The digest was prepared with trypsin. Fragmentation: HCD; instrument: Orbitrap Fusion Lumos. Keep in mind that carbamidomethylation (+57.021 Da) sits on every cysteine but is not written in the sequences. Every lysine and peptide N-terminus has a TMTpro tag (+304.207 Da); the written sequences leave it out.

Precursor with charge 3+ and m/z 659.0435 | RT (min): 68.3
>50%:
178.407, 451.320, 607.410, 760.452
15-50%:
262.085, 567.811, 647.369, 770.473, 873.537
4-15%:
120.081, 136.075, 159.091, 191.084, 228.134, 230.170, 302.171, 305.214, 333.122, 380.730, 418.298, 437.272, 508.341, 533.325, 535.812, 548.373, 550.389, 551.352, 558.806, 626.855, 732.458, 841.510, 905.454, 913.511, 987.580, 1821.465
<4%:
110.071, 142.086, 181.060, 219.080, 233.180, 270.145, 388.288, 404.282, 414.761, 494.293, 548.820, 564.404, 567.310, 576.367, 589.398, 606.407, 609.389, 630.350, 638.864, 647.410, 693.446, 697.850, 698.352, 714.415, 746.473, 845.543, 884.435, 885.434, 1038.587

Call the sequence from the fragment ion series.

The precursor m/z of 659.0435 at charge 3+ translates to a neutral mass of 1974.109 Da.

y series (read from the C-terminus; start 19.018, water plus a proton):
y1 451.320: +432.302 = K(+304.21)
y2 550.389: +99.069 = V
y3 607.410: +57.021 = G
y4 770.473: +163.063 = Y
y5 841.510: +71.037 = A
Step from the last y ion to MH+: 1133.61 = an open gap

b series, read from the N-terminus, beginning at a proton (1.007):
b1 418.298: +417.291 = L/I with the terminal +304.21
b2 533.325: +115.027 = D
b3 647.369: +114.044 = N
b4 760.452: +113.083 = L/I
b5 873.537: +113.085 = L/I
b6 987.580: +114.043 = N

b 987.580 plus y 841.510 differs from the neutral mass plus two protons by 147.03 = M(+15.99)

With a calculated mass of 1974.111 Da, LDNLLNM[+15.9949]AYGVK is the matched peptide. The steps do not tell L from I, so the letters chosen there are not shown by the ladders.

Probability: 99%
Fragment matches:
451.320	y1
550.389	y2
607.410	y3
770.473	y4
841.510	y5
418.298	b1
533.325	b2
647.369	b3
760.452	b4
873.537	b5
987.580	b6
589.398	y3-H2O
1038.587	y7-CH4SO
732.458	a4
845.543	a5
191.084	internal M[+15.9949]A-CO
219.080	internal M[+15.9949]A
228.134	internal NL
262.085	internal NM[+15.9949]
333.122	internal NM[+15.9949]A
136.075	immonium Y
305.214	intact tag